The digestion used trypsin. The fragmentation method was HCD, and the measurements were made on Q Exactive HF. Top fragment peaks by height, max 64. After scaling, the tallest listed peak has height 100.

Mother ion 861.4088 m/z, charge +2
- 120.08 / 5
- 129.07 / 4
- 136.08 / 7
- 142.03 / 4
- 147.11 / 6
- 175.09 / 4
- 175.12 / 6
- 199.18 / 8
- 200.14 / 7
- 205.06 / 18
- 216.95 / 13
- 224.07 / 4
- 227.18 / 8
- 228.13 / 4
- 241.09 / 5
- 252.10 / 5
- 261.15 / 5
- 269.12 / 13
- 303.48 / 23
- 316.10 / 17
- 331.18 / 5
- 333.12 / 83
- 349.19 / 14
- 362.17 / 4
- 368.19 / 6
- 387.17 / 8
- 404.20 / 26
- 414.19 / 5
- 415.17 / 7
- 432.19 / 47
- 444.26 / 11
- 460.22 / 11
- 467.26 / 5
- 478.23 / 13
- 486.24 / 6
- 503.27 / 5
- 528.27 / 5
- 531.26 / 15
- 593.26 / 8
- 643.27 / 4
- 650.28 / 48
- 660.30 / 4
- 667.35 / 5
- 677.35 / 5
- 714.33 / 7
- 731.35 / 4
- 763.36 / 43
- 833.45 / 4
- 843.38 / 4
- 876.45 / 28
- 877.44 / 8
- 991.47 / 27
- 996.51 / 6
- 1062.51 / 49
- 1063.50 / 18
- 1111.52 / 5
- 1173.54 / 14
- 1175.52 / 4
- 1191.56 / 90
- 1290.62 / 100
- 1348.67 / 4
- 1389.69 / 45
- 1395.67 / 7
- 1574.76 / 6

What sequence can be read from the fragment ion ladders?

Converting the precursor at m/z 861.4088 (2+) to neutral mass gives 1720.803 Da.

y series, read from the C-terminus, starting from water plus a proton (19.018):
y1 147.11: +128.09 = K
y ion 349.19: +202.08 = a gap that may be A + M, or C + V, or T + T (this step gives no order)
y ion 478.23: +129.04 = E
y ion 593.26: +115.03 = D
y ion 650.28: +57.02 = G
y ion 763.36: +113.08 = L/I
y ion 876.45: +113.09 = L/I
y ion 991.47: +115.02 = D
y ion 1062.51: +71.04 = A
y ion 1191.56: +129.05 = E
y ion 1290.62: +99.06 = V
y ion 1389.69: +99.07 = V
y ion 1574.76: +185.07 = a gap that may be A + N, or G + Q (this step gives no order)
Beyond the last y ion, up to the whole peptide (MH+): 147.05 = M(+15.99)

b series read N-terminus first; origin at a proton (1.007):
b2 205.06: +204.05 = a gap that may be C + T, or G + M(+15.99) (this step gives no order)
b3 333.12: +128.06 = Q
b4 432.19: +99.07 = V
b5 531.26: +99.07 = V
b6 660.30: +129.04 = E

From b 205.06, y 1574.76 and the neutral mass: 57.00 = G

So far the sequence reads M[Oxidation]GQVVEADLLGDE[gap 202.08]K, with masses in place of the unread parts. L is written for L/I.

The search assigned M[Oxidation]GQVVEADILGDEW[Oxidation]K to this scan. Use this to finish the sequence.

- W[Oxidation]: calculated 202.074, observed 202.08
The peptide's calculated mass is 1720.798 Da.

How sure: highly likely, 90%
What each peak is: y1 (147.11); int. IL-28 (199.18); int. QV-28 (200.14); b2 (205.06); int. IL (227.18); int. QV (228.13); b3-64 (269.12); b3-17 (316.10); y2-18 (331.18); b3 (333.12); y2 (349.19); b4-64 (368.19); a4 (404.20); b4 (432.19); y3-18 (460.22); b5-64 (467.26); y3 (478.23); a5 (503.27); b5 (531.26); y4 (593.26); b6-17 (643.27); y5 (650.28); b6 (660.30); y6 (763.36); y7 (876.45); y8 (991.47); y9 (1062.51); y10-18 (1173.54); y10 (1191.56); y11 (1290.62); y12 (1389.69); y14 (1574.76)